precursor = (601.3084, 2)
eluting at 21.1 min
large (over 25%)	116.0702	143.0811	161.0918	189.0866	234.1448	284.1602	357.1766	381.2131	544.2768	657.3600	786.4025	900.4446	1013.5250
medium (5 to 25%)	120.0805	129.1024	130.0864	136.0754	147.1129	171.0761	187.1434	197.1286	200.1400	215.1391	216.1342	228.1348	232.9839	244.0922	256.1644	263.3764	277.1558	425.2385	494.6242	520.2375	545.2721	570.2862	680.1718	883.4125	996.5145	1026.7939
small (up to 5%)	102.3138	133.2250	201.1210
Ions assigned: 120.0805 Imm-F, 129.1024 y1-H2O, 130.0864 y1-NH3, 136.0754 Imm-Y, 147.1129 y1, 161.0918 a2, 171.0761 b2-H2O, 187.1434 int(TL-CO), 189.0866 b2, 197.1286 int(TL-H2O), 200.1400 int(LN-CO), 215.1391 int(TL), 216.1342 y2-H2O, 228.1348 int(LN), 234.1448 y2, 244.0922 int(NE), 277.1558 int(IY), 284.1602 b3-H2O, 357.1766 int(LNE), 381.2131 y3, 520.2375 int(NEIY), 544.2768 y4, 657.3600 y5, 786.4025 y6, 883.4125 y7-NH3, 900.4446 y7, 1013.5250 y8
Hits:
- STLNEIYFSK (99%)
Intensity explained: 83% | Cleavages seen: 8 of 9 | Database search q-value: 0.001 | Order not shown by the fragments: S1-T2

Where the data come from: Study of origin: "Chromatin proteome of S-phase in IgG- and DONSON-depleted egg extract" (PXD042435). Source species: Xenopus laevis. Experimental condition: material: egg extract replicating chromatin; fraction: band 10. Enzymatic digestion was performed using trypsin. MS instrument: Orbitrap Fusion Lumos.